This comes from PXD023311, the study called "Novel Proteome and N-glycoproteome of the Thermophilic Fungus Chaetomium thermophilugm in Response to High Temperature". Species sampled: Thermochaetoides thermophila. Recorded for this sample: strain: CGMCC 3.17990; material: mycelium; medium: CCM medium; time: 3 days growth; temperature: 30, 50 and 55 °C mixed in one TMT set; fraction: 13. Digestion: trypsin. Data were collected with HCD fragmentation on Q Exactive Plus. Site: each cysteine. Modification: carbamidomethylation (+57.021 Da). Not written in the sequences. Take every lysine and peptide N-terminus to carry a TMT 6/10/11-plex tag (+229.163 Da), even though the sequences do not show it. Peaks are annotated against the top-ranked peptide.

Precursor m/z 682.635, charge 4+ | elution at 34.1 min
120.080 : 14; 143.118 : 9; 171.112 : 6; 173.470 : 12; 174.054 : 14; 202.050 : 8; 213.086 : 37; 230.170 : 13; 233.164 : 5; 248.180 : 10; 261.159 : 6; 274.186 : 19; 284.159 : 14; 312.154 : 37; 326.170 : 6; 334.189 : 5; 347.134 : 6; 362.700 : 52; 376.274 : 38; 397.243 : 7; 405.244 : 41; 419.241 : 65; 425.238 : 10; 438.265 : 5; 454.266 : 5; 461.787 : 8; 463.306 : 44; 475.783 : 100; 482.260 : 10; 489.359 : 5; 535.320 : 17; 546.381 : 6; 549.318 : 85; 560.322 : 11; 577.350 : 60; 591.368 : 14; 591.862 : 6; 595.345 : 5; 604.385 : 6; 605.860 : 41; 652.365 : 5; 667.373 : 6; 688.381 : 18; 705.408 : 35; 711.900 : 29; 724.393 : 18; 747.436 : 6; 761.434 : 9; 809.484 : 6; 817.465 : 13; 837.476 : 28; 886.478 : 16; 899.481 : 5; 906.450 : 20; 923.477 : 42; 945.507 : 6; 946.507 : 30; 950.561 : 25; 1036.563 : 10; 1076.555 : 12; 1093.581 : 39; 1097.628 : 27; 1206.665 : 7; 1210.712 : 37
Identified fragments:
376.274 → y1
463.306 → y2
577.350 → y3
705.408 → y4
923.477 → y5
1036.563 → y6
1093.581 → y7
1206.665 → y8
438.265 → b2
667.373 → b5
334.189 → b5^2+
724.393 → b6
362.700 → b6^2+
837.476 → b7
419.241 → b7^2+
950.561 → b8
475.783 → b8^2+
1097.628 → b9
549.318 → b9^2+
1210.712 → b10
605.860 → b10^2+
711.900 → b12^2+
761.434 → b13^2+
560.322 → y3-17
688.381 → y4-17
906.450 → y5-17
1076.555 → y7-17
809.484 → a7
143.118 → internal GI-28
171.112 → internal GI
213.086 → internal PD
233.164 → internal LF-28
261.159 → internal LF
312.154 → internal PDV
326.170 → internal LPD
347.134 → internal W[Dioxidation]Q
425.238 → internal LPDV
482.260 → internal PDVIG
595.345 → internal PDVIGI
120.080 → imm(F)
230.170 → cleaved tag
What it could be:
1. AHTGAGILFLPDVIGIW[Dioxidation]QNSK 0.90
Molecular formula: C120[13C]8H201N29[15N]2O34
Calculated mass: 2726.5161 Da
Source protein: Putative cytoplasm protein (CTHT_0039900, G0S8P8)
Organism: Chaetomium thermophilum
Measured neutral mass: 2726.511 Da